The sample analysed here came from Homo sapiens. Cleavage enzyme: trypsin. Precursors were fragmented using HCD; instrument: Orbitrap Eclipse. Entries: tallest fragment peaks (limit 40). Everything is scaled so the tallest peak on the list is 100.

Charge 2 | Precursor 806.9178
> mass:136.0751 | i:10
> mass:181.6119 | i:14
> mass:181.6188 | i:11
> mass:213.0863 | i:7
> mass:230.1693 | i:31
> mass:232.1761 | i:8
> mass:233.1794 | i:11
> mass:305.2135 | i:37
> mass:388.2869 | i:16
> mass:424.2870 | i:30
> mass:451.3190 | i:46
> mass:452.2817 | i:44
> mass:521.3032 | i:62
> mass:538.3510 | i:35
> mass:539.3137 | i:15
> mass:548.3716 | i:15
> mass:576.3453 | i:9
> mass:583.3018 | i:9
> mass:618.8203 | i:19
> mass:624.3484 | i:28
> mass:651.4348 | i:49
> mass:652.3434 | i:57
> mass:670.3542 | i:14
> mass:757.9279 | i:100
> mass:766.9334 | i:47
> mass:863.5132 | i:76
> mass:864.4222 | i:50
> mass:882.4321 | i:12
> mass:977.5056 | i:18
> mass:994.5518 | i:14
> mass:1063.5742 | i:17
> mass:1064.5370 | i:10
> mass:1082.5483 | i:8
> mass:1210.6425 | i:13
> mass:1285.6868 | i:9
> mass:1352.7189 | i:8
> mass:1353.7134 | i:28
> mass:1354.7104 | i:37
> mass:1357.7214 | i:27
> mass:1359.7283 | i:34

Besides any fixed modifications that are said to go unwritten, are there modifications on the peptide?
Yes, namely a TMTpro tag on the N-terminus, phosphorylation on S2 and a TMTpro tag on K8.

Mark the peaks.
precursor-98^2 = 757.9279 | y5 = 863.5132 | b2-98 = 521.3032 | b3-98 = 652.3434 | b5-98 = 864.4222 | y3 = 651.4348 | y1 = 451.3190 | b1 = 452.2817 | intact tag = 305.2135 | y2 = 538.3510 | a1 = 424.2870 | b6-98 = 977.5056 | y7-98 = 1063.5742 | y6 = 994.5518 | b7-98 = 1064.5370 | internal PD = 213.0863

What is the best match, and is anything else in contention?
(tmtpro)-FS(ph)MPDLSK(tmtpro)
Posterior probability: 99%

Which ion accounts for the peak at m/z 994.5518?
m/z 994.5518 is y6: the last 6 residues (MPDLSK), charge 1+.

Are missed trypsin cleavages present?
None.

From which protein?
Prickle-like protein 2 (PRICKLE2, Q7Z3G6), residues 570 to 577.

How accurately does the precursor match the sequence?
The theoretical value, m/z 806.9187, yields a relative error of -1.1 ppm.